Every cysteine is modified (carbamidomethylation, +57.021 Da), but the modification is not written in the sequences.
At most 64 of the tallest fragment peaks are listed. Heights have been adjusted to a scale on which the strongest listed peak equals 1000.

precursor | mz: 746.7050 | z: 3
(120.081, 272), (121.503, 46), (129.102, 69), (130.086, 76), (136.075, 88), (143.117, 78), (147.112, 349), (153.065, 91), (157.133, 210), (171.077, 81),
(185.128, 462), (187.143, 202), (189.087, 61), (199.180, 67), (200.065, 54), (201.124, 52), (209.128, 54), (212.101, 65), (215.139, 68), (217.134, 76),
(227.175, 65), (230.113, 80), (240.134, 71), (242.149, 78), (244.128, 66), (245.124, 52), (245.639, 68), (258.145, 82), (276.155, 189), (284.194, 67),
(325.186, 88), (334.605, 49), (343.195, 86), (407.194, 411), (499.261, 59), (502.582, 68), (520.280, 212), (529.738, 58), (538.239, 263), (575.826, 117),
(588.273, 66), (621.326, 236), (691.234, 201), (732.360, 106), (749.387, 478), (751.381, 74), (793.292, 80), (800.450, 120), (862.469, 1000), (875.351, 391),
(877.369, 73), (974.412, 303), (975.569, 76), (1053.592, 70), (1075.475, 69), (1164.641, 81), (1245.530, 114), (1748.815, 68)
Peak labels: 129.10 = y1-H2O; 130.09 = y1-NH3; 147.11 = y1; 157.13 = a2; 171.08 = internal-TS-H2O; 185.13 = b2; 187.14 = internal-TI-CO; 189.09 = internal-TS; 199.18 = internal-IL-CO; 201.12 = internal-VT; 212.10 = internal-QT-H2O; 215.14 = internal-TI; 227.18 = internal-IL; 230.11 = internal-QT; 242.15 = internal-LQ; 244.13 = internal-VGS; 258.15 = y2-H2O; 276.16 = y2; 284.19 = b3; 325.19 = internal-LQT-H2O; 343.20 = internal-LQT; 407.19 = y3; 520.28 = y4; 588.27 = b6; 621.33 = y5; 732.36 = y6-NH3; 749.39 = y6; 862.47 = y7; 875.35 = b9; 974.41 = b10; 975.57 = y8; 1075.48 = b11; 1245.53 = b13-H2O
Shortlist:
1. IAVGSCN[Deamidated]GDVTSTILQTIMEK (prob. 99%)
Monoisotopic mass: 2237.0919 Da
Error: +0.6 ppm
Intensity explained: 72%
Cleavages seen: 14 of 20
Taxon: Homo sapiens
Residues whose order the peaks leave open: I1-A2, G4-C6, N7-D9, S12-T13

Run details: The material is from Homo sapiens. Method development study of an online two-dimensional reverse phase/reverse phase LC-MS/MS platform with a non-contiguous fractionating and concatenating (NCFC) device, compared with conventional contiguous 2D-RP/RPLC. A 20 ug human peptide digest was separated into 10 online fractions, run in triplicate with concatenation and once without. Experimental condition: fraction: 04. Ions fragmented via HCD.